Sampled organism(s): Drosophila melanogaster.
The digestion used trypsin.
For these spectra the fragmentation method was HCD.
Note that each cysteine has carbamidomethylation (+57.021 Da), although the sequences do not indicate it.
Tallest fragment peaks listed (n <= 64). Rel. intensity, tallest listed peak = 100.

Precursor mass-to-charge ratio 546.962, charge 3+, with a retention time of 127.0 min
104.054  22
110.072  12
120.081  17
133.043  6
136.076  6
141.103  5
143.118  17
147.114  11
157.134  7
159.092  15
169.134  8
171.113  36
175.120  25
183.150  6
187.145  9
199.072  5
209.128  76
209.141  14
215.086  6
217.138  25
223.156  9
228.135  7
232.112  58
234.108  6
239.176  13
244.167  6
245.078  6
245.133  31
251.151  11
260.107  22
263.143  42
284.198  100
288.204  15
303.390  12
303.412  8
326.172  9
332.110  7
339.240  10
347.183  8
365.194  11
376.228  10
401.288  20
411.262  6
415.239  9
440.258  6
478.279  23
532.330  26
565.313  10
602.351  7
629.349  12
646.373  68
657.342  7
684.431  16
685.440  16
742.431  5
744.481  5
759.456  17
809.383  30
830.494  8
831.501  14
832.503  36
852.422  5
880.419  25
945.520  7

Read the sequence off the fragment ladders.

Precursor at m/z 546.962 and 3+, hence neutral mass 1637.864 Da.

y series, C-terminal end first, starting from the mass of water plus a proton (19.018):
y1 175.120: +156.102 = R
y2 288.204: +113.084 = L/I
y3 401.288: +113.084 = L/I
y4 532.330: +131.042 = M
y5 646.373: +114.043 = N
y6 759.456: +113.083 = L/I
y7 830.494: +71.038 = A
y8 945.520: +115.026 = D
End of the y ladder to MH+: 693.35 = a gap (residues unknown)

b ions, from the N-terminus, starting at a proton (1.007):
b2 251.151: +250.144 = a gap that could be H + L/I
b3 365.194: +114.043 = N
b4 478.279: +113.085 = L/I
b5 565.313: +87.034 = S
b7 809.383: +244.070 = a gap that could be D + E, or M(+15.99) + P
b8 880.419: +71.036 = A

The complement of y 945.520 lies 129.05 from b 565.313: E

So far the sequence reads <250.144>NLSEDALNMLLR, with masses in place of the unread parts. L stands for leucine or isoleucine, which have the same mass.

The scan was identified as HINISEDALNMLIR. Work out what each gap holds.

- HI: calculated 250.143, observed 250.144
Whole peptide: calculated 1637.856 Da, measured 1637.864.

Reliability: almost certain, 99%
Fragment matches:
| m/z | ion |
|---|---|
| 175.120 | y1 |
| 288.204 | y2 |
| 401.288 | y3 |
| 532.330 | y4 |
| 646.373 | y5 |
| 759.456 | y6 |
| 830.494 | y7 |
| 945.520 | y8 |
| 251.151 | b2 |
| 365.194 | b3 |
| 478.279 | b4 |
| 565.313 | b5 |
| 809.383 | b7 |
| 880.419 | b8 |
| 629.349 | y5-NH3 |
| 742.431 | y6-NH3 |
| 347.183 | b3-H2O |
| 223.156 | a2 |
| 852.422 | a8 |
| 332.110 | int SED |
| 104.054 | M immonium |
| 110.072 | H immonium |